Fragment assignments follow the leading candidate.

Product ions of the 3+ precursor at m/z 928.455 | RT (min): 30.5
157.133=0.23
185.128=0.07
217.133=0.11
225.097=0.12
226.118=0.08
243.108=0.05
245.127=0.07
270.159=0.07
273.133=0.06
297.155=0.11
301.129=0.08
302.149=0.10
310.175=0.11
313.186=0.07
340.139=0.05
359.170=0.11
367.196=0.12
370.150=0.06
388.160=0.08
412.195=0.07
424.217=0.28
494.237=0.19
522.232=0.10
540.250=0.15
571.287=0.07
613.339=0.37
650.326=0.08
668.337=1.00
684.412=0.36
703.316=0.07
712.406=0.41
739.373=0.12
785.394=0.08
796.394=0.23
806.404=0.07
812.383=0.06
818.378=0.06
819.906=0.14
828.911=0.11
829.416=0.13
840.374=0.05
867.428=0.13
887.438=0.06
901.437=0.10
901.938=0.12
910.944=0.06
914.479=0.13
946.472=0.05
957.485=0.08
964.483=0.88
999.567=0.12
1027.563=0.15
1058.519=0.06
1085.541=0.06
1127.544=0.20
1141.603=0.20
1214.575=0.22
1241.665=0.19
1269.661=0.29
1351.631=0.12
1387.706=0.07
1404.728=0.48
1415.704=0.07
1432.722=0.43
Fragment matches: 157.133 a2 | 185.128 b2 | 217.133 internal PF-CO | 225.097 internal HS | 226.118 internal PAG | 243.108 internal NQ | 245.127 internal PF | 273.133 internal YH-CO | 297.155 internal PAGA | 301.129 internal YH | 302.149 internal VW[Oxidation] | 310.175 y2 | 313.186 b3 | 359.170 internal PFGG | 367.196 y3 | 370.150 internal YHS-H2O | 388.160 internal YHS | 424.217 y4 | 522.232 internal PFGGY | 571.287 y5 | 613.339 b6 | 668.337 y6 | 684.412 a7 | 712.406 b7 | 739.373 y7 | 785.394 b13++ | 796.394 y8 | 819.906 b14-H2O++ | 828.911 b14++ | 829.416 b14++ M+1 | 867.428 y9 | 901.437 b15-H2O++ | 901.938 b15-H2O++ M+1 | 914.479 b8 | 964.483 y10 | 999.567 a9 | 1027.563 b9 | 1058.519 b19++ | 1127.544 y11 | 1141.603 b10 | 1214.575 y12 | 1241.665 a11 | 1269.661 b11 | 1351.631 y13 | 1404.728 a12 | 1415.704 b12-NH3 | 1432.722 b12
Leading candidate: AIQSGRVW[Oxidation]INQYHSYPAGAPFGGYK
Conf.: 0.90
Also possible: none in contention
Share of listed intensity explained: 87%; Bond coverage: 20 of 24; From protein: Aldehyde dehydrogenase (Fjoh_2967, A5FFM7); Location: 443-467; Protein's organism: Flavobacterium johnsoniae; Neutral mass: 2782.343 Da; Residues the ladder does not order: A1-I2, S4-R6, Y24-K25

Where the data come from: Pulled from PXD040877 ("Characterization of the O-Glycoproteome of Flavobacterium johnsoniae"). Sample origin: Flavobacterium johnsoniae UW101. Sample conditions: strain: UW101; material: soluble fraction; extract: SDS-PAGE gel bands, trypsin digest. Proteins were cut into peptides with trypsin. The mass spectrometer was Orbitrap Fusion Lumos.